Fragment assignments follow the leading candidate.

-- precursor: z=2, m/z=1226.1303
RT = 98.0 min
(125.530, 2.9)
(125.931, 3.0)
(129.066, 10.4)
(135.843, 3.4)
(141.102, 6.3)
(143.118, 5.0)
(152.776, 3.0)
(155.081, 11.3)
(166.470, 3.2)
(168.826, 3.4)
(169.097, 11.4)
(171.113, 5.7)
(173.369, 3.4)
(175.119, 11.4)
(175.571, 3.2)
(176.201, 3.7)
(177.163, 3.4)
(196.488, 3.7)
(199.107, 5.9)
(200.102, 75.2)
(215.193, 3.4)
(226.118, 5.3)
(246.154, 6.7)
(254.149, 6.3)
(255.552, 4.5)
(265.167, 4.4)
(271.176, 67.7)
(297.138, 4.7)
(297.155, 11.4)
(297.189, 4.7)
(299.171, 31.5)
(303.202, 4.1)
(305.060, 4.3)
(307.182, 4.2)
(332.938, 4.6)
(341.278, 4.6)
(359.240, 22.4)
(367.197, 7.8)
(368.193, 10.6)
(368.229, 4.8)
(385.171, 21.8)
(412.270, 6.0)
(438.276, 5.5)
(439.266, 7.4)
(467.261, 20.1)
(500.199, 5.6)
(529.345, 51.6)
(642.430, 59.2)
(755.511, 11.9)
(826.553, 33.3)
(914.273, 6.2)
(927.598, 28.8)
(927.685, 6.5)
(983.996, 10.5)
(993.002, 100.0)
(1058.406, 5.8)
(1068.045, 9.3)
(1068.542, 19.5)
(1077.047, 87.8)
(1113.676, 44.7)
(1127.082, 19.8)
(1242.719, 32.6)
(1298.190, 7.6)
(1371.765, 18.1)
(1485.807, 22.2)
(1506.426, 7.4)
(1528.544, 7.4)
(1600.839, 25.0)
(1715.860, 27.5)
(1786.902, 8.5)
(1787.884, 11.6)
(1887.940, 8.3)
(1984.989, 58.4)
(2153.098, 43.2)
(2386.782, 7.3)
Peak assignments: y1 +R at 175.119, y2 +A at 246.154, y3 +L at 359.240, y5 +GL at 529.345, y6 +L at 642.430, y7 +I at 755.511, y8 +A at 826.553, y9 +T at 927.598, y10 +W at 1113.676, y11 +E at 1242.719, y12 +E at 1371.765, y13 +N at 1485.807, y14 +D at 1600.839, y15 +D at 1715.860, y16 +A at 1786.902, y17 +T at 1887.940, y18 +P at 1984.989, y18^2 at 993.002, y20 +PA at 2153.098, y20^2 at 1077.047, b2 +AG at 129.066, b3 +A at 200.102, b4 +V at 299.171, b6 +PA at 467.261, y18-H2O^2 at 983.996, y20-H2O^2 at 1068.045, y20-NH3^2 at 1068.542, a4 at 271.176, a6 at 439.266, internal-PA-CO at 141.102, internal-AV-CO at 143.118, internal-PA at 169.097, internal-AV at 171.113, internal-PT at 199.107, internal-PAPT at 367.197, internal-PTAD at 385.171, internal-PTADD at 500.199
Call: AGAVPAPTADDNEEWTAILGLLAR
Confidence in the match: 99%
Other contenders: none in contention
Modifications: none
Molecular formula: C108H171N29O36
Monoisotopic mass: 2450.2442 Da
Mass error: +0.8 ppm
Explained intensity: 82%
Bonds covered: 20 of 23
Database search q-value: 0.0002
Source protein: Adenosylhomocysteinase (ahcY, A0A2K8U432)
Location: 149-172
Taxon: Candidatus Thiodictyon
Observed mass: 2450.246 Da
Stretches of unproven order: A1-G2, P5-A6, G20-L21

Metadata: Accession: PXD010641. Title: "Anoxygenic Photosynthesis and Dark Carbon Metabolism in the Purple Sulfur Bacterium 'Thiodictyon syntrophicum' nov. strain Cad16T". The sample derives from Candidatus Thiodictyon syntrophicum str. Cad16. Digestion was done with trypsin. For these measurements the instrument was Q Exactive and fragmentation was done by HCD.